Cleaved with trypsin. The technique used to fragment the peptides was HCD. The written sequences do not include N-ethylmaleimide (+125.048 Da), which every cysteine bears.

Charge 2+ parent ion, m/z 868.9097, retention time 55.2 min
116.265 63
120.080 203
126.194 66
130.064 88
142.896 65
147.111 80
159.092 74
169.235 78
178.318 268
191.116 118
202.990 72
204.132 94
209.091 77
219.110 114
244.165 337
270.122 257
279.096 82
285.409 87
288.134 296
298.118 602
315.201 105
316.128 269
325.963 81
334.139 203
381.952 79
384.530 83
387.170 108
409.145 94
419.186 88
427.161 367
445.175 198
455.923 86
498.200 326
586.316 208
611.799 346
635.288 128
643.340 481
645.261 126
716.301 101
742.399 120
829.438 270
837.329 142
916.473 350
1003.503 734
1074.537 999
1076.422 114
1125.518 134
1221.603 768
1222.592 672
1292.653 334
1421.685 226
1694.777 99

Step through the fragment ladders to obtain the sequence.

The precursor sits at m/z 868.9097 with charge 2+, so the neutral mass is 1735.805 Da.

Series: y; read from: C-terminus; start: water plus a proton (19.018):
y1 147.111: +128.093 = K
y2 244.165: +97.054 = P
y3 315.201: +71.036 = A
y? 586.316: +271.115 = a gap, perhaps D + R
y? 643.340: +57.024 = G
y? 742.399: +99.059 = V
y? 829.438: +87.039 = S
y? 916.473: +87.035 = S
y? 1003.503: +87.030 = S
y? 1074.537: +71.034 = A
y? 1221.603: +147.066 = F
y? 1292.653: +71.050 = A
y? 1421.685: +129.032 = E
From the end of the y ladder to the whole peptide (MH+): 315.13 = a gap, perhaps E + W

From the N-terminus, the b series, with one proton (1.007) as its origin:
b2 316.128: +315.121 = a gap, perhaps E + W
b3 445.175: +129.047 = E

The steps fix [gap 315.121]EAFASSSVG[gap 271.115]APK, where a mass stands for residues that they leave open.

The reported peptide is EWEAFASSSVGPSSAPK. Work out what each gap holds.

The gap of 315.121 is EW, calculated 315.122.
The gap of 271.115 is PSS, calculated 271.117.
The peptide's calculated mass is 1735.805 Da.

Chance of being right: 99%
Assigned peaks: 1074.54 is y12; 1221.60 is y13; 1003.50 is y11; 298.12 is b2-H2O; 643.34 is y7; 427.16 is b3-H2O; 916.47 is y10; 244.17 is y2; 1292.65 is y14; 498.20 is b4-H2O; 288.13 is a2; 829.44 is y9; 316.13 is b2; 1421.69 is y15; 586.32 is y6; 120.08 is imm. F; 445.18 is b3; 645.26 is b5-H2O; 742.40 is y8; 191.12 is AF-CO internal; 219.11 is AF internal; 315.20 is y3; 716.30 is b6-H2O; 147.11 is y1; 159.09 is imm. W